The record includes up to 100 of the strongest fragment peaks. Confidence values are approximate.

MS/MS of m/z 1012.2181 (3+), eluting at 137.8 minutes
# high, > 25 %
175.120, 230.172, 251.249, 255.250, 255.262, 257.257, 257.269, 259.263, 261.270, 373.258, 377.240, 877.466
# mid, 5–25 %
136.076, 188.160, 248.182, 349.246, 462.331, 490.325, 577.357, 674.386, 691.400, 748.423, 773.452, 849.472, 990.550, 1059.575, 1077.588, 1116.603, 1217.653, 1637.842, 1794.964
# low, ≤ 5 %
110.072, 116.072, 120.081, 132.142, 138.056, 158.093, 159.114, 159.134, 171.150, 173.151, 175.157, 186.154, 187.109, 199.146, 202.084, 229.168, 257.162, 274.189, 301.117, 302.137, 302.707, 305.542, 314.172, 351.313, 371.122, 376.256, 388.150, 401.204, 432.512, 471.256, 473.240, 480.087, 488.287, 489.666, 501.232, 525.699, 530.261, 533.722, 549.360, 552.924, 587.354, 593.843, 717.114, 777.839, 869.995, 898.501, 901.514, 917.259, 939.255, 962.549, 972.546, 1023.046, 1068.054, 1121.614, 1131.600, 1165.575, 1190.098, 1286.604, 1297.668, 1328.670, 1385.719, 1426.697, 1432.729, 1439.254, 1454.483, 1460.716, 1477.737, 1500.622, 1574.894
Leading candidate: (+229.16)-FLSNGELSYGYK(+229.16)TGSAQVSVDVVR
Conf.: 99%
Elemental formula: C130[13C]8H218N32[15N]2O42
Precursor mass error: +4.9 ppm
Cleavages seen: 21 of 23
Neutral mass: 3033.632 Da
Residues the ladder does not order: Y9-G10, Y11-K12
Fragment ions: 175.120 -> y1; 274.189 -> y2; 373.258 -> y3; 488.287 -> y4; 587.354 -> y5; 674.386 -> y6; 773.452 -> y7; 901.514 -> y8; 972.546 -> y9; 1059.575 -> y10; 1116.603 -> y11; 1217.653 -> y12; 1023.046 -> y17²⁺; 377.240 -> b1; 490.325 -> b2; 577.357 -> b3; 691.400 -> b4; 748.423 -> b5; 877.466 -> b6; 990.550 -> b7; 1077.588 -> b8; 1297.668 -> b10; 1131.600 -> b17²⁺; 158.093 -> y1-NH3; 257.162 -> y2-NH3; 471.256 -> y4-NH3; 349.246 -> a1; 462.331 -> a2; 549.360 -> a3; 849.472 -> a6; 962.549 -> a7; 301.117 -> int. NGE; 302.137 -> int. SVD; 314.172 -> int. VDV; 388.150 -> int. SNGE; 401.204 -> int. VSVD; 120.081 -> imm(F); 136.076 -> imm(Y); 230.172 -> whole tag

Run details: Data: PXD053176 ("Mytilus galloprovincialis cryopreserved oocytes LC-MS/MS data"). Sample species: Mytilus galloprovincialis. Sample conditions: material: oocytes; multiplexed conditions: seawater control, DMSO 1.5 M, ethylene glycol 1.5 M, each cryoprotectant with flash freezing or monitored slow freezing; fraction: 8. Proteins were subjected to digestion with trypsin. Spectrometer: LTQ Orbitrap Elite.